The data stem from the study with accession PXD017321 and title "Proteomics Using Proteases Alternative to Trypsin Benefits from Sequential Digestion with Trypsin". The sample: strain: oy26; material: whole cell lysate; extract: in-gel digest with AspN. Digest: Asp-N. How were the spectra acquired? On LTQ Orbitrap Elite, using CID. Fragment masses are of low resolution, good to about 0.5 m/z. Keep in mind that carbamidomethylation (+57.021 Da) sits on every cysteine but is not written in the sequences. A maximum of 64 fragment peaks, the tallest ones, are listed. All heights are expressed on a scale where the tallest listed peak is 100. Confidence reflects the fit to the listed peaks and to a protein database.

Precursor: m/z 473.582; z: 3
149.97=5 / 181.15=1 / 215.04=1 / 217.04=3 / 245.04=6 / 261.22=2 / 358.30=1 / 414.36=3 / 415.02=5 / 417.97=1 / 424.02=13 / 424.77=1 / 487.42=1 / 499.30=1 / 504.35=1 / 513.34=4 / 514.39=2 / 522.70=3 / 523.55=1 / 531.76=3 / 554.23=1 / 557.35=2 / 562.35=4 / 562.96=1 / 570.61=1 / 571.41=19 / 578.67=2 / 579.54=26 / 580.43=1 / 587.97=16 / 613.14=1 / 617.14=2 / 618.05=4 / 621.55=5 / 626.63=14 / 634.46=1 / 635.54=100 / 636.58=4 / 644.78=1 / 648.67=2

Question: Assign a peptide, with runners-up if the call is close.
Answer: DELEKAVRSIQM [99%]

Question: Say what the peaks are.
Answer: 149.97 y1 | 217.04 a2 | 245.04 b2 | 424.02 b11^3+ | 562.35 b10-H2O^2+ | 571.41 b10^2+ | 587.97 y10^2+ | 626.63 b11-H2O^2+ | 635.54 b11^2+

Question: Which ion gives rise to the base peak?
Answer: m/z 635.54: b11^2+, the first 11 residues (DELEKAVRSIQ), charge 2+.

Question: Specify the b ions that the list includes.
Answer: b2, b10 and b11.

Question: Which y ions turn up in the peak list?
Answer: y1 and y10.